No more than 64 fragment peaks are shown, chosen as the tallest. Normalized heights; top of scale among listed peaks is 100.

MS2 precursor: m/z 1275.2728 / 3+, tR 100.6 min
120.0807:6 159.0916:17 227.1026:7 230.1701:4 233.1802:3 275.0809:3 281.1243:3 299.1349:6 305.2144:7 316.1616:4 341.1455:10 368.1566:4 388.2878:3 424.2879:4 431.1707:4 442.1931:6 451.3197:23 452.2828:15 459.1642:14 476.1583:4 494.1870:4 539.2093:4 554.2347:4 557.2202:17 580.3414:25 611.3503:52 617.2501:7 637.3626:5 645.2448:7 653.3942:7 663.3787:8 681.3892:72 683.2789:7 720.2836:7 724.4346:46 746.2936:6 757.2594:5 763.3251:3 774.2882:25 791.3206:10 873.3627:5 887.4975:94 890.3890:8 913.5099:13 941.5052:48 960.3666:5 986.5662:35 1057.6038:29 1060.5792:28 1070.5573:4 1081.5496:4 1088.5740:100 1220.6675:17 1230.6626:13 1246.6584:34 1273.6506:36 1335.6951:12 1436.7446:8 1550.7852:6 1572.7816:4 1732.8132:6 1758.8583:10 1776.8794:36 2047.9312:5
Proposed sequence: [+304.2071]-FQTPYFWPSNC[+57.0215]WEPENTDYAVYLC[+57.0215]K[+304.2071]
Probability: 0.99
Modified residues: a TMTpro tag on the N-terminus, carbamidomethylation on C11, carbamidomethylation on C24 and a TMTpro tag on K25; Elemental formula: C166[13C]14H249N35[15N]4O49S2; Share of listed intensity explained: 83%; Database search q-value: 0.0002; Source protein: Regulator of G-protein signaling 7 (Rgs7, P49803); Species: Rattus norvegicus
Matched peaks: 451.3197 (y1); 611.3503 (y2); 724.4346 (y3); 887.4975 (y4); 986.5662 (y5); 1057.6038 (y6); 1220.6675 (y7); 1335.6951 (y8); 1436.7446 (y9); 1550.7852 (y10); 1776.8794 (y12); 452.2828 (b1); 580.3414 (b2); 681.3892 (b3); 941.5052 (b5); 1088.5740 (b6); 1572.7816 (b10); 1732.8132 (b11); 2047.9312 (b13); 1758.8583 (y12-H2O); 663.3787 (b3-H2O); 1070.5573 (b6-H2O); 424.2879 (a1); 653.3942 (a3); 913.5099 (a5); 1060.5792 (a6); 227.1026 (int EP); 275.0809 (int NC[+57.0215]); 281.1243 (int PSN-H2O); 299.1349 (int PSN); 341.1455 (int PEN); 442.1931 (int PENT); 459.1642 (int PSNC[+57.0215]); 476.1583 (int C[+57.0215]WE); 494.1870 (int NTDY); 557.2202 (int PENTD); 645.2448 (int PSNC[+57.0215]W); 720.2836 (int PENTDY); 774.2882 (int PSNC[+57.0215]WE); 120.0807 (imm. F); 159.0916 (imm. W); 305.2144 (intact tag)

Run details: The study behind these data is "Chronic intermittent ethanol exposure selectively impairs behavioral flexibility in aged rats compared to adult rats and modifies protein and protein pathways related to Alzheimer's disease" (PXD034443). Species of origin: Rattus norvegicus. Conditions of this sample: material: hippocampus; time: aged (70 weeks old at start); tmt mix: ethanol gavage and water gavage rats; fraction: 10. Proteins were subjected to digestion with trypsin. Analysis was carried out on Q Exactive HF.